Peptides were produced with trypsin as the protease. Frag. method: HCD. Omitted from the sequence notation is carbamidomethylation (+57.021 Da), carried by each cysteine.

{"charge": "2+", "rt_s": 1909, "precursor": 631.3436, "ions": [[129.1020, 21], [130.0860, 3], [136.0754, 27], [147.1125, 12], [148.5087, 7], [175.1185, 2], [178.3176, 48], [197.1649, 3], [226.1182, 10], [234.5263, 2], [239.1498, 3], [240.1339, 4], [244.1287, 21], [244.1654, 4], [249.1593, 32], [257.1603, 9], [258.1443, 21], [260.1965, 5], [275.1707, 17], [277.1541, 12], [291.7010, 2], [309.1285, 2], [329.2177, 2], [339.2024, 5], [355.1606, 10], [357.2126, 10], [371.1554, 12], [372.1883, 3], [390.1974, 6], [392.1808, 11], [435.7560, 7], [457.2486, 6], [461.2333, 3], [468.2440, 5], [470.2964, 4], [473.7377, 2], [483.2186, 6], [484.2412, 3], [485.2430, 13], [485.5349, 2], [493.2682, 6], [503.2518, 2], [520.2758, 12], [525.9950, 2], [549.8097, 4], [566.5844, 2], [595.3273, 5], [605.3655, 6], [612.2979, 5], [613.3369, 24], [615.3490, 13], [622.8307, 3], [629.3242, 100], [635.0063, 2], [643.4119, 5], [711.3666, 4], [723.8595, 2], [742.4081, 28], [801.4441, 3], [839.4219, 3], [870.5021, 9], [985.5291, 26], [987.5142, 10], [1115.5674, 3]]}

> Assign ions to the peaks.
- 147.1125: y1
- 275.1707: y2
- 390.1974: y3
- 461.2333: y4
- 629.3242: y6
- 742.4081: y7
- 870.5021: y8
- 435.7560: y8++
- 985.5291: y9
- 493.2682: y9++
- 549.8097: y10++
- 277.1541: b2
- 392.1808: b3
- 520.2758: b4
- 801.4441: b7
- 987.5142: b9
- 1115.5674: b10
- 129.1020: y1-H2O
- 130.0860: y1-NH3
- 257.1603: y2-H2O
- 258.1443: y2-NH3
- 372.1883: y3-H2O
- 612.2979: y6-NH3
- 503.2518: b4-NH3
- 615.3490: b5-H2O
- 249.1593: a2
- 622.8307: precursor-NH3++
- 240.1339: int PAA
- 244.1287: int DK
- 355.1606: int PAAD
- 357.2126: int LDK
- 470.2964: int LDKL
- 483.2186: int PAADQ
- 136.0754: imm(Y)

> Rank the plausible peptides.
- YLDKLPAADQK - 0.99

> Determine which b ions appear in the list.
b2, b3, b4, b7, b9 and b10.

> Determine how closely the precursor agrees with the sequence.
Compared with the calculated m/z (631.3430), the error amounts to +1.0 ppm.

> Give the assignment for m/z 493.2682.
The ion y9++ accounts for m/z 493.2682: the last 9 residues (DKLPAADQK), charge 2+.